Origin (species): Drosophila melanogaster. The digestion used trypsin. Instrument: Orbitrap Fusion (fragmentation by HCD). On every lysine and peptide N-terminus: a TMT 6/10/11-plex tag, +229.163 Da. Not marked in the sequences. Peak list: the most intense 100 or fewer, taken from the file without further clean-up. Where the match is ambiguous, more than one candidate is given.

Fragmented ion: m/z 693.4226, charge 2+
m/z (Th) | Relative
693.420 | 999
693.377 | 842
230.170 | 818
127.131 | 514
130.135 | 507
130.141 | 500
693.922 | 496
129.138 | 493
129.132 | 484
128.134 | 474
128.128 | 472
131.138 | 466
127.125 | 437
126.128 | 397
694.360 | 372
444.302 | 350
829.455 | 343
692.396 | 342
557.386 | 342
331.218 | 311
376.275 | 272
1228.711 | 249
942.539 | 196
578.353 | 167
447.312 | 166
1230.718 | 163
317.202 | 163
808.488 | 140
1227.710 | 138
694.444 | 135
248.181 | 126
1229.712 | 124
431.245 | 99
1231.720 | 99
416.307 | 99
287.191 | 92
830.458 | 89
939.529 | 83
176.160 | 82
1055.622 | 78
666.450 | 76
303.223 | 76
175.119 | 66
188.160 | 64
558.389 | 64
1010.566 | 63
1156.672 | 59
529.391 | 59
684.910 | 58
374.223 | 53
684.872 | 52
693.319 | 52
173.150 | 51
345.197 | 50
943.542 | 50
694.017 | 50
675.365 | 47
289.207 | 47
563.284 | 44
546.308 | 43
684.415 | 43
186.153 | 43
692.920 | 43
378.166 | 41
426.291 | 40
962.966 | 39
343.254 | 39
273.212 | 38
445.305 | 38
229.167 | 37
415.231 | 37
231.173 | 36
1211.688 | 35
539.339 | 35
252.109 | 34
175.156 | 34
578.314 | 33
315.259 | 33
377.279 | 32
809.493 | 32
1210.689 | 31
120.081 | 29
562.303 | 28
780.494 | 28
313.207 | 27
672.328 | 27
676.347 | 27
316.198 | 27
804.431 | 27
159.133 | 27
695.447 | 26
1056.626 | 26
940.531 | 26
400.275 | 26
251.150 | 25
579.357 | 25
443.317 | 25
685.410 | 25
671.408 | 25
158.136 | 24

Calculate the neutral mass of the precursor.
The neutral mass is 1384.831 Da, from (m/z − 1.00728) × 2.

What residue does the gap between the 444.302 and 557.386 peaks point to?
The separation is 113.084, consistent with leucine or isoleucine (L/I) at residue mass 113.084.

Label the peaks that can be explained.
y_1+ +K (376.28) | y_2+ +A (447.31) | y_3+ +M (578.35) | y_5+ +HN (829.46) | y_5++ (415.23) | y_6+ +L (942.54) | y_7+ +I (1055.62) | b_1+ +T (331.22) | b_2+ +I (444.30) | b_3+ +L (557.39) | b_5+ +HN (808.49) | b_6+ +M (939.53) | b_7+ +A (1010.57) | y_4-NH3+ (675.37) | b_2-H2O+ (426.29) | a_1+ (303.22) | a_2+ (416.31) | a_3+ (529.39) | a_5+ (780.49) | p-H2O++ (684.42) | p-NH3++ (684.91) | p++ (693.42) | internal LH (251.15) | internal HN (252.11) | cleaved tag (230.17) | tag reporter (126.13) | tag reporter (127.13) | tag reporter (127.13) | tag reporter (128.13) | tag reporter (128.13) | tag reporter (129.13) | tag reporter (129.14) | tag reporter (130.14) | tag reporter (130.14) | tag reporter (131.14) | cleaved tag M+1 (231.17) | y_1+ M+1 (377.28) | b_2+ M+1 (445.31) | b_3+ M+1 (558.39) | y_3+ M+1 (579.36) | p-NH3++ M+1 (685.41) | p++ M+1 (693.92) | b_5+ M+1 (809.49) | y_5+ M+1 (830.46) | b_6+ M+1 (940.53) | y_6+ M+1 (943.54) | y_7+ M+1 (1056.63)

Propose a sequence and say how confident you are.
TILHNMAK, 0.98

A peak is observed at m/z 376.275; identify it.
The ion observed at m/z 376.275 is y_1+. It represents the last residue (K), charge 1+.

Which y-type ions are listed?
y1, y2, y3, y5, y6 and y7.

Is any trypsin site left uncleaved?
The peptide contains none.

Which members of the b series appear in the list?
b1, b2, b3, b5, b6 and b7.